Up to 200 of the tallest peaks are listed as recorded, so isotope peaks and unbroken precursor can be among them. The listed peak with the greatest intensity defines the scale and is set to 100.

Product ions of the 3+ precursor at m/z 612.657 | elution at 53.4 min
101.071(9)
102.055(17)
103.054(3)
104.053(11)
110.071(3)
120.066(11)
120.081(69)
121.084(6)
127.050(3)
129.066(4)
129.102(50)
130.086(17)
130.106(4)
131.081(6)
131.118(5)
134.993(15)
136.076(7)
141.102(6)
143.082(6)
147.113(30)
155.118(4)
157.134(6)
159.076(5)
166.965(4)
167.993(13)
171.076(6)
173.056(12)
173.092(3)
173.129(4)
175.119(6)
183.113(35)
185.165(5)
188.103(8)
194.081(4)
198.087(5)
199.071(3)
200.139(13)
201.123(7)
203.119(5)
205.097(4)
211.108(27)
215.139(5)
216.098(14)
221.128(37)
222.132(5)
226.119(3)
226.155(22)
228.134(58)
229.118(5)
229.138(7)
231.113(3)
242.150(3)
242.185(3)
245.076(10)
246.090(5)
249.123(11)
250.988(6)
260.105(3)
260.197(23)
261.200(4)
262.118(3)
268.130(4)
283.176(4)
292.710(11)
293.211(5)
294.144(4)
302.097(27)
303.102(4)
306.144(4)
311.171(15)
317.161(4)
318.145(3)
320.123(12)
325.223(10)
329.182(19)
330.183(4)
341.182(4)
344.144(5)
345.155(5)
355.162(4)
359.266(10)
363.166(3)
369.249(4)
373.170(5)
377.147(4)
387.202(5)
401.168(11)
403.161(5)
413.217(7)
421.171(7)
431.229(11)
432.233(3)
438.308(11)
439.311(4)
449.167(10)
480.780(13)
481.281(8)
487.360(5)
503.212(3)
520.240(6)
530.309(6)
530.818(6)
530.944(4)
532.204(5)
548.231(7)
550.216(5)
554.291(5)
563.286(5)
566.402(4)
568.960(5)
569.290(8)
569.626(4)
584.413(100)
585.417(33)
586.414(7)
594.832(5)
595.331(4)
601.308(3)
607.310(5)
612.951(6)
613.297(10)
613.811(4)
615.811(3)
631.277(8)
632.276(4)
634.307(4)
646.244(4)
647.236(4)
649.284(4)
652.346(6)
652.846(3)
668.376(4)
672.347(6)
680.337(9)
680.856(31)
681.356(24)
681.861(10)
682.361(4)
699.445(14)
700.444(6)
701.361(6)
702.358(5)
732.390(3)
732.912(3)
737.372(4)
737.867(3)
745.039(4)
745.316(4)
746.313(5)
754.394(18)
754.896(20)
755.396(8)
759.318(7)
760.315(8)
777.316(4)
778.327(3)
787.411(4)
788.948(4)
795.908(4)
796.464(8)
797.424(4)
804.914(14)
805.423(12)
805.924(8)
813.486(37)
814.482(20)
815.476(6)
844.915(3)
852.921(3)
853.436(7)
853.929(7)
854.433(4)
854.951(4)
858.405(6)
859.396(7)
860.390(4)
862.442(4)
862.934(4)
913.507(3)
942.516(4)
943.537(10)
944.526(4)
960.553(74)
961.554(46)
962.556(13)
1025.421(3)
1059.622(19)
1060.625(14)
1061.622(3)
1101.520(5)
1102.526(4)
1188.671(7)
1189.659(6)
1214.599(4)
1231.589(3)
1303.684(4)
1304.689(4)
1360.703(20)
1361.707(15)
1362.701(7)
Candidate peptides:
- LNTFGDEVFNDPKVLK (prob. 99%)
Elemental formula: C84H130N20O26 | Cleavages seen: 14 of 15 | Taxon: Homo sapiens | Observed mass: 1834.949 Da
Fragment matches: 147.11 is y1; 260.20 is y2; 359.27 is y3; 487.36 is y4; 584.41 is y5; 292.71 is y5^2+; 699.45 is y6; 813.49 is y7; 960.55 is y8; 480.78 is y8^2+; 1059.62 is y9; 530.31 is y9^2+; 1188.67 is y10; 594.83 is y10^2+; 1303.68 is y11; 652.35 is y11^2+; 1360.70 is y12; 680.86 is y12^2+; 754.39 is y13^2+; 804.91 is y14^2+; 228.13 is b2; 329.18 is b3; 129.10 is y1-H2O; 130.09 is y1-NH3; 242.19 is y2-H2O; 796.46 is y7-NH3; 943.54 is y8-NH3; 672.35 is y12-NH3^2+; 795.91 is y14-H2O^2+; 852.92 is y15-H2O^2+; 853.44 is y15-NH3^2+; 211.11 is b2-NH3; 311.17 is b3-H2O; 631.28 is b6-NH3; 759.32 is b7-H2O; 760.32 is b7-NH3; 858.41 is b8-H2O; 859.40 is b8-NH3; 200.14 is a2; 173.06 is internal-GD; 188.10 is internal-NT-CO; 198.09 is internal-NT-H2O; 201.12 is internal-EV-CO; 205.10 is internal-FG; 216.10 is internal-NT; 221.13 is internal-TF-CO; 226.16 is internal-PK; 229.12 is internal-EV; 231.11 is internal-TF-H2O; 245.08 is internal-DE; 249.12 is internal-TF; 262.12 is internal-FN; 302.10 is internal-GDE; 306.14 is internal-TFG; 320.12 is internal-FGD; 325.22 is internal-PKV; 341.18 is internal-DPK; 344.14 is internal-DEV; 345.16 is internal-NTF-H2O; 363.17 is internal-NTF; 377.15 is internal-FND; 401.17 is internal-GDEV; 421.17 is internal-TFGD; 438.31 is internal-PKVL; 449.17 is internal-FGDE; 102.06 is imm E; 120.08 is imm F; 121.08 is imm F M+1; 130.11 is y1-H2O M+1; 222.13 is internal-TF-CO M+1; 229.14 is b2 M+1; 261.20 is y2 M+1; 293.21 is y5^2+ M+1; 303.10 is internal-GDE M+1; 330.18 is b3 M+1; 439.31 is internal-PKVL M+1; 481.28 is y8^2+ M+1; 585.42 is y5 M+1; 586.41 is y5 M+2; 595.33 is y10^2+ M+1; 632.28 is b6-NH3 M+1; 652.85 is y11^2+ M+1; 681.36 is y12^2+ M+1; 681.86 is y12^2+ M+2; 682.36 is y12^2+ M+3; 700.44 is y6 M+1; 754.90 is y13^2+ M+1; 755.40 is y13^2+ M+2; 805.42 is y14^2+ M+1; 805.92 is y14^2+ M+2; 814.48 is y7 M+1; 961.55 is y8 M+1; 962.56 is y8 M+2; 1060.63 is y9 M+1; 1061.62 is y9 M+2; 1304.69 is y11 M+1; 1361.71 is y12 M+1; 1362.70 is y12 M+2

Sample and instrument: Origin (species): Homo sapiens. Conditions of this sample: run type: fraction series; material: ureter tissue; clinical group: healthy; extract: whole tissue protein extract, OFFGel isoelectric focusing prefractionation, tryptic digest; method: Q Exactive, 120 min reversed-phase gradient, DDA; fraction: OFFGel fraction 2. enzyme=trypsin. Frag. method: HCD.